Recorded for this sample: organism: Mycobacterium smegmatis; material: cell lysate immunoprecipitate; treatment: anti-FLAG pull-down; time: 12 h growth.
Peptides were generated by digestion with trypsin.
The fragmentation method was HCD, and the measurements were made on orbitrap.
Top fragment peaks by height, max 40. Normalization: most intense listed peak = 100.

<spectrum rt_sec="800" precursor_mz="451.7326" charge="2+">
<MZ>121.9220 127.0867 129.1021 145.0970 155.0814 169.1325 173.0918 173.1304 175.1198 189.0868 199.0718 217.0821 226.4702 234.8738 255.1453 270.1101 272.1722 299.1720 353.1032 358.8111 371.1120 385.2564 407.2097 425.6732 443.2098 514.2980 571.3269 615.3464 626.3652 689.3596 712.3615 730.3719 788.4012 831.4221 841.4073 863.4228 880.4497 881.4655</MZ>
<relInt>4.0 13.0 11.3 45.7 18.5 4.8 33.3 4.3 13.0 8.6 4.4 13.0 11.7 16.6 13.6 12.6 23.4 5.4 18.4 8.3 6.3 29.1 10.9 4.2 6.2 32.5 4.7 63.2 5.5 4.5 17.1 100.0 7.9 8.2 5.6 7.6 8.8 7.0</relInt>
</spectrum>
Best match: ATDTELPR (99%)
Modifications: none
Precursor mass error: +0.2 ppm
Backbone bonds with an ion: 7 of 7
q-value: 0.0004
Measured neutral mass: 901.451 Da
Order not fixed by the main ion series: none
Fragment annotation: y6 (730.3719), y5 (615.3464), a2 (145.0970), b2 (173.0918), y4 (514.2980), y3 (385.2564), y2 (272.1722), b2-H2O (155.0814), y6-H2O (712.3615), y2-NH3 (255.1453), y1 (175.1198), int TD (217.0821), b3-H2O (270.1101), y7-H2O(2+) (407.2097), int TD-CO (189.0868), y7 (831.4221), y5-H2O(2+) (299.1720), int TD-H2O (199.0718)